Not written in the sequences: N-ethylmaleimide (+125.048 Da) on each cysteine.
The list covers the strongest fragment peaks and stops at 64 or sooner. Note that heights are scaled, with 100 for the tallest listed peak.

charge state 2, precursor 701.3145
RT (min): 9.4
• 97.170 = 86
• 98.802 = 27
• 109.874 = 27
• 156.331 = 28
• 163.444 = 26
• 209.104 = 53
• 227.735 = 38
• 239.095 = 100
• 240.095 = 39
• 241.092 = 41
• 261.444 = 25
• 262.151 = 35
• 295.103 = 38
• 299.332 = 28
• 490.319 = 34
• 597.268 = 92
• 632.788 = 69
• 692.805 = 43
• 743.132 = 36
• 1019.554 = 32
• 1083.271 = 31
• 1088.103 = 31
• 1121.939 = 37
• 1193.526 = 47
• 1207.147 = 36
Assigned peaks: y2 +SR at 262.151, y11 at 1193.526, y11 2+ at 597.268, y12 2+ +A at 632.788, b2 +HA at 209.104, prec-NH3 2+ at 692.805
Top candidate: HAGHEHGPTSESR, probability 90%
Modifications: none; Matched intensity: 31%; Bonds covered: 3 of 12; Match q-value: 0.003; Observed mass: 1400.614 Da

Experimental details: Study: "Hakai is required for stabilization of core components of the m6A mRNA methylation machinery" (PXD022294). Organism(s): Drosophila melanogaster. Sample conditions: strain: S2R+; material: cells; genotype: control knockdown (lacZ dsRNA). Cleavage enzyme: trypsin. The measurements used Q Exactive Plus as the mass spectrometer and HCD for fragmentation.